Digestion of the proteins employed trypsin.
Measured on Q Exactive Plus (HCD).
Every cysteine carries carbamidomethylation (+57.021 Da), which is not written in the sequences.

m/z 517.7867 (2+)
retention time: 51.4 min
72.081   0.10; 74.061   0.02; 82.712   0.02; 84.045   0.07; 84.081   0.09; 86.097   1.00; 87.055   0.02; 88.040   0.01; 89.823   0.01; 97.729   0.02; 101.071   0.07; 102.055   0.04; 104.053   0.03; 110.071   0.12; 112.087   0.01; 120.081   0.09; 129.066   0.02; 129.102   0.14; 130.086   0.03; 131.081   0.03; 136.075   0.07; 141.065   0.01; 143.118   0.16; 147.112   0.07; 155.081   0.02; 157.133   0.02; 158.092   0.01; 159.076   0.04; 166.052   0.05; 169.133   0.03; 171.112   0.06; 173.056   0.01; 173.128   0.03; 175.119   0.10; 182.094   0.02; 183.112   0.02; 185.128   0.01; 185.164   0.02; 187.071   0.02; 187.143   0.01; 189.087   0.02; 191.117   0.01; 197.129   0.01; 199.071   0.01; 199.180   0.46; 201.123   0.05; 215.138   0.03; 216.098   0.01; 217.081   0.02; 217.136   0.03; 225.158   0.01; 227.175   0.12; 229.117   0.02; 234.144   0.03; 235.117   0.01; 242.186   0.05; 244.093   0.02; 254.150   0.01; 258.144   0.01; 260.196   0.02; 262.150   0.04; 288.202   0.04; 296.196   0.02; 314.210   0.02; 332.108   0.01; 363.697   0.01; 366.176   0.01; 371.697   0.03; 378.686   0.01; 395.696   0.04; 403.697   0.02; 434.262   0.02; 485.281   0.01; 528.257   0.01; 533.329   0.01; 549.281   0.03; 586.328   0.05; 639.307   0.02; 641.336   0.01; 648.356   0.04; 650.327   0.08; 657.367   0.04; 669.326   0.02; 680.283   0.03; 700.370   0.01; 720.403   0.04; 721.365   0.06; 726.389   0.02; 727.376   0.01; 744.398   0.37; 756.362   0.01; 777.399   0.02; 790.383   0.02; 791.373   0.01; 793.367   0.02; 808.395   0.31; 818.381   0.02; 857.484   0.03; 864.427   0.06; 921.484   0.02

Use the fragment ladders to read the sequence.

The precursor ion (m/z 517.7867, charge 2+) has a neutral mass of 1033.559 Da.

y ladder from the C-terminus, baseline water + proton = 19.018:
y1 175.119: +156.101 = R
y2 288.202: +113.083 = L/I
y4 549.281: +261.079 = a mass that would fit C(+57.02) + T, or M(+15.99) + N
y5 650.327: +101.046 = T
y6 721.365: +71.038 = A
y7 808.395: +87.030 = S
y8 921.484: +113.089 = L/I
MH+ - last y ion: 113.08 = L/I

b series | from N-terminus | start H+ (1.007):
b2 227.175: +226.168 = perhaps L/I + L/I
b3 314.210: +87.035 = S

These steps get as far as LLSAT<gap 261.079>LR, leaving the gaps open. L = Leu or Ile.

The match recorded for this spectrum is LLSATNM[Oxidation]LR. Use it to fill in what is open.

NM[Oxidation] weighs 261.078, for the gap of 261.079.
Calculated mass 1033.559 Da; observed 1033.559 Da.

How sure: 99%
Fragment matches: [(86.097, "immonium L/I"), (199.180, "a(2)"), (744.398, "y(7)-CH4SO"), (808.395, "y(7)"), (227.175, "b(2)"), (175.119, "y(1)"), (650.327, "y(5)"), (721.365, "y(6)"), (201.123, "int. LS"), (586.328, "y(5)-CH4SO"), (657.367, "y(6)-CH4SO"), (159.076, "int. SA"), (395.696, "y(7)-H2O++"), (288.202, "y(2)"), (549.281, "y(4)"), (131.081, "int. SA-CO"), (104.053, "immonium M"), (173.128, "int. LS-CO"), (857.484, "y(8)-CH4SO"), (921.484, "y(8)"), (74.061, "immonium T"), (790.383, "y(7)-H2O"), (296.196, "b(3)-H2O"), (87.055, "immonium N"), (183.112, "int. LS-H2O"), (314.210, "b(3)"), (485.281, "y(4)-CH4SO"), (216.098, "int. TN"), (158.092, "y(1)-NH3"), (112.087, "immonium R-NH3"), (141.065, "int. SA-H2O"), (791.373, "y(7)-NH3")]